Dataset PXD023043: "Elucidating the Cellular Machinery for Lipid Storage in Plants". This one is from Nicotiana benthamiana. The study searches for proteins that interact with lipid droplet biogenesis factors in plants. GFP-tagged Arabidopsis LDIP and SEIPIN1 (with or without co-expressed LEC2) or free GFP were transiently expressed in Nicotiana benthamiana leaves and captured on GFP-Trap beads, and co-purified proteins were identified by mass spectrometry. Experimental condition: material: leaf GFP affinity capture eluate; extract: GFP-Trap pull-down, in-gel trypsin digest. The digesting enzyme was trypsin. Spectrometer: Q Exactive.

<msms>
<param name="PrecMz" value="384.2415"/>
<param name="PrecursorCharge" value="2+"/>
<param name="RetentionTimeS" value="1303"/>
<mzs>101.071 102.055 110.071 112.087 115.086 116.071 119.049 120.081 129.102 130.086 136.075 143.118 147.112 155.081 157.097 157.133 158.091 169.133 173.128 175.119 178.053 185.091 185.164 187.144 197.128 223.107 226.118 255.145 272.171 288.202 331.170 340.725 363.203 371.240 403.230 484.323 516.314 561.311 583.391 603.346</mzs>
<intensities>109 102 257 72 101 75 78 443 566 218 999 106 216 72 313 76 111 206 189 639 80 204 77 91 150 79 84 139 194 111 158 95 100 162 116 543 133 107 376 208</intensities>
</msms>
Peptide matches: {"SPVIVPR": "very strong"}
Formula: C35H62N10O9
Monoisotopic mass: 766.4701 Da
Mass error: -2.2 ppm
Intensity explained: 35%
Observed mass: 766.468 Da
Interpreted peaks: 112.087 = immonium R-NH3; 157.097 = a2; 158.091 = y1-NH3; 175.119 = y1; 185.091 = b2; 255.145 = y2-NH3; 272.171 = y2; 340.725 = y6(2+); 371.240 = y3; 484.323 = y4; 583.391 = y5